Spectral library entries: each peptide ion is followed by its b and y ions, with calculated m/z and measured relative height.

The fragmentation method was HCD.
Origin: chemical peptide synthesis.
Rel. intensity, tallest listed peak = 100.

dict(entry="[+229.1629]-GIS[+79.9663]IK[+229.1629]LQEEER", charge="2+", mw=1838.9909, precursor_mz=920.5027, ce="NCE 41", mz=[175.119,287.192,304.162,400.276,433.204,562.247,580.827,637.369,690.305,803.389,1160.647,1273.731], intensity=[100,63,64,31,30,11,5,8,12,15,7,9], annotation=["y1","b1","y2","b2","y3","y4","y7^2","y8^2","y5","y6","y7","y8"])

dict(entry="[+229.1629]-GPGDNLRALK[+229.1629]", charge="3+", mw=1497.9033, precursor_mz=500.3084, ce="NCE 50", mz=[287.192,376.276,384.244,415.295,441.266,470.264,472.316,489.360,556.293,560.397,606.867,670.336,783.420,939.521], intensity=[51,58,11,1,31,6,9,31,100,35,1,55,12,3], annotation=["b1","y1","b2","y5^2","b3","b7^2","y6^2","y2","b4","y3","y9^2","b5","b6","b7"])

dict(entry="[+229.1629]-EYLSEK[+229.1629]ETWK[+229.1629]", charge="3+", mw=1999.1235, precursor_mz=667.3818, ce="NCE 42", mz=[359.213,376.276,522.276,562.355,575.355,604.850,635.360,639.877,663.403,669.371,683.393,719.895,722.392,739.935,792.445,812.935,821.466,851.435], intensity=[100,89,69,39,18,9,40,7,38,18,20,14,19,7,24,7,18,24], annotation=["b1","y1","b2","y2","y5^2","b6^2","b3","y6^2","y3","b7^2","y7^2","b8^2","b4","y8^2","y4","b9^2","y9^2","b5"])

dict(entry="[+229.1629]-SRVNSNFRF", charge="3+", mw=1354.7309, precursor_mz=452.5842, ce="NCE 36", mz=[166.086,237.155,317.202,322.187,343.711,387.227,444.248,469.256,473.303,517.783,520.275,572.372,583.299,670.331,784.374,883.442,887.490], intensity=[17,20,13,23,9,15,100,26,2,40,3,7,20,39,31,14,14], annotation=["y1","b2^2","b1","y2","b4^2","b5^2","b6^2","y3","b2","b7^2","y8^2","b3","y4","y5","y6","y7","b6"])

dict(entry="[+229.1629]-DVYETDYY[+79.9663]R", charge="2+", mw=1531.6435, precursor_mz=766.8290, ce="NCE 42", mz=[175.119,345.197,418.149,444.266,581.212,607.329,696.239,736.371,797.287,837.419,926.329,952.446,1089.392,1115.509,1188.461,1358.539], intensity=[61,100,11,40,64,26,5,19,10,4,2,30,5,2,10,2], annotation=["y1","b1","y2","b2","y3","b3","y4","b4","y5","b5","y6","b6","y7","b7","y8","b8"])

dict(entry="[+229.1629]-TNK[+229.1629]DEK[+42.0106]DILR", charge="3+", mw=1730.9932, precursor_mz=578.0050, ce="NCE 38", mz=[175.119,288.203,331.218,401.287,401.763,445.261,459.276,516.314,523.798,608.851,644.377,666.364,686.420,701.399,722.906,779.448,815.462,930.489], intensity=[35,4,4,43,3,2,30,3,13,7,4,100,5,8,16,14,13,2], annotation=["y1","y2","b1","y3","b3^2","b2","b4^2","y4","b5^2","b6^2","y8^2","b7^2","y5","y9^2","b8^2","b9^2","y6","y7"])

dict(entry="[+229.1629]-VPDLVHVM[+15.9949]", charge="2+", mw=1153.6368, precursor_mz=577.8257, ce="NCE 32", mz=[166.053,265.122,329.239,402.181,445.768,495.303,501.249,541.318,614.333,654.402,753.471,826.413,890.530], intensity=[5,15,17,17,72,15,2,20,4,28,100,10,12], annotation=["y1","y2","b1","y3","b6^2","b7^2","y4","b3","y5","b4","b5","y7","b6"])

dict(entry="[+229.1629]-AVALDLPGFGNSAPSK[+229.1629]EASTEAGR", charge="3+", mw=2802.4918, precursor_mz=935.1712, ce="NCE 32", mz=[175.119,232.140,301.207,303.178,400.276,432.220,471.313,533.268,584.397,589.322,620.300,681.365,691.337,699.424,716.883,760.399,812.508,817.421,820.380,845.932,919.466,947.976,966.582,992.567,996.503,1053.045,1057.088,1092.607,1110.558,1113.651,1167.100,1170.672,1177.637,1202.619,1251.168,1252.153,1264.669,1284.715,1286.687,1315.197,1361.722,1371.747,1432.759,1442.784,1519.791,1690.856,1991.998], intensity=[10,4,31,21,30,3,25,4,17,2,5,33,12,100,11,7,60,5,5,9,5,3,7,2,48,42,4,2,9,4,6,2,2,9,3,9,2,2,1,5,16,2,3,2,2,2,2], annotation=["y1","y2","b1","y3","b2","y4","b3","y5","b4","y9^2","y6","y11^2","y7","b5","y12^2","y13^2","b6","y14^2","y8","y15^2","y16^2","y17^2","b8","b16^2","y18^2","y19^2","b17^2","b18^2","y20^2","b9","y21^2","b10","y9","y22^2","b21^2","y23^2","y10","b11","b22^2","b23^2","y11","b12","y12","b13","y13","y15","y18"])

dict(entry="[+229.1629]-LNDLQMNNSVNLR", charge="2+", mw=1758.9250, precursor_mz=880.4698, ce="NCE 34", mz=[175.119,343.254,402.246,457.297,501.314,572.324,588.346,685.408,702.389,813.467,816.432,944.507,947.473,1058.550,1075.531,1172.593,1188.615,1259.625,1303.642,1358.694,1417.685], intensity=[24,31,5,17,7,100,11,20,7,30,13,13,14,8,20,11,63,7,10,6,29], annotation=["y1","b1","y3","b2","y4","b3","y5","b4","y6","b5","y7","b6","y8","b7","y9","b8","y10","b9","y11","b10","y12"])

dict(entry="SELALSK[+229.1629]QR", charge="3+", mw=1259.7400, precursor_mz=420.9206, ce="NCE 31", mz=[175.119,217.082,330.166,374.237,430.779,466.298,522.840,587.361,747.467], intensity=[11,28,4,16,29,69,100,8,1], annotation=["y1","b2","b3","y4^2","y5^2","y6^2","y7^2","y8^2","y4"])

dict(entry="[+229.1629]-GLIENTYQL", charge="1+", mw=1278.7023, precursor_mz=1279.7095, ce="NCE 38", mz=[287.192,400.276,513.360,642.402,756.445,857.493,1020.556,1148.615], intensity=[45,100,44,44,35,15,5,2], annotation=["b1","b2","b3","b4","b5","b6","b7","b8"])

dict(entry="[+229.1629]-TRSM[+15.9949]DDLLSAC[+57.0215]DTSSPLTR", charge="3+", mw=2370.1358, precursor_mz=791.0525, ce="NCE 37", mz=[175.119,244.163,276.167,287.679,331.218,361.197,389.251,418.710,476.224,486.303,532.766,573.336,574.351,589.308,632.824,660.367,668.342,721.386,761.415,805.871,876.442,943.427,951.440,1036.473,1048.495,1064.524,1099.019,1107.510,1194.542,1307.626,1335.678,1420.710,1535.737], intensity=[55,5,5,4,11,2,4,16,100,35,24,24,7,18,15,36,9,2,91,13,53,4,15,51,4,7,4,44,64,13,4,16,7], annotation=["y1","b2^2","y2","b3^2","b1","b4^2","y3","b5^2","b6^2","y4","b7^2","y5","b3","b8^2","b9^2","y6","b10^2","b4","y7","b12^2","y8","b15^2","b6","y9","b17^2","b7","b18^2","y10","y11","y12","b10","y13","y14"])

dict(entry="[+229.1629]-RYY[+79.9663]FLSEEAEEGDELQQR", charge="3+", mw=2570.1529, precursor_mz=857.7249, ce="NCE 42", mz=[175.119,193.639,275.171,303.178,386.271,396.686,423.209,431.236,470.220,526.762,544.320,549.335,570.278,634.799,673.363,699.321,734.839,788.390,792.364,799.360,845.411,939.433,974.454,1052.517,1103.496,1139.549,1174.533,1268.591,1303.576,1397.634,1519.651], intensity=[74,14,20,27,30,100,51,31,61,52,56,11,32,47,87,46,12,15,15,5,79,27,37,11,22,7,21,9,9,5,3], annotation=["y1","b1^2","b2^2","y2","b1","b3^2","y7^2","y3","b4^2","b5^2","y4","b2","b6^2","b7^2","y5","b8^2","b9^2","y6","b3","b10^2","y7","b4","y8","b5","y9","b6","y10","b7","y11","b8","y13"])

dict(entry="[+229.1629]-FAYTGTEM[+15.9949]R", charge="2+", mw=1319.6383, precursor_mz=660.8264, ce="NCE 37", mz=[175.119,322.154,377.239,448.276,552.245,611.339,710.314,712.387,769.408,870.456,873.377,944.414,999.498,1146.534], intensity=[100,28,100,100,2,90,4,54,64,66,4,6,98,4], annotation=["y1","y2","b1","b2","y4","b3","y6","b4","b5","b6","y7","y8","b7","b8"])